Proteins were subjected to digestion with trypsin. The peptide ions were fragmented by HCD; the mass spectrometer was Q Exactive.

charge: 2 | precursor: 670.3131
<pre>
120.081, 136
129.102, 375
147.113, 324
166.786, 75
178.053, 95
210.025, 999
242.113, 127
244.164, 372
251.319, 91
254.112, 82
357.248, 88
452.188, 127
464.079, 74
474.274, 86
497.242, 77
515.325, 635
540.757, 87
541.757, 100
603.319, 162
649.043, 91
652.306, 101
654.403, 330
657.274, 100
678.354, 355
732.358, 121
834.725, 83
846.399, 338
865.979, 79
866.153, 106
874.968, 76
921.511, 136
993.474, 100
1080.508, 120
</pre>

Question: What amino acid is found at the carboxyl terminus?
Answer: Lysine, i.e. K.

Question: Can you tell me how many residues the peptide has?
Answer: Number of residues: 12.

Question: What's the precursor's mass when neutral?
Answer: First m/z − 1.00728, then × 2: 1338.612 Da.

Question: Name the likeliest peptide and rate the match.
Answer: {"GTTSFNEEGNRK": "99%"}

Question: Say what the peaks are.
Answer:
* 147.11 = y1
* 474.27 = y4
* 603.32 = y5
* 732.36 = y6
* 846.40 = y7
* 993.47 = y8
* 497.24 = y8 2+
* 1080.51 = y9
* 540.76 = y9 2+
* 129.10 = y1-H2O
* 242.11 = b3-H2O
* 120.08 = imm F

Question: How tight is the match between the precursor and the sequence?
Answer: By calculation the m/z is 670.3155, which means an error of -3.6 ppm.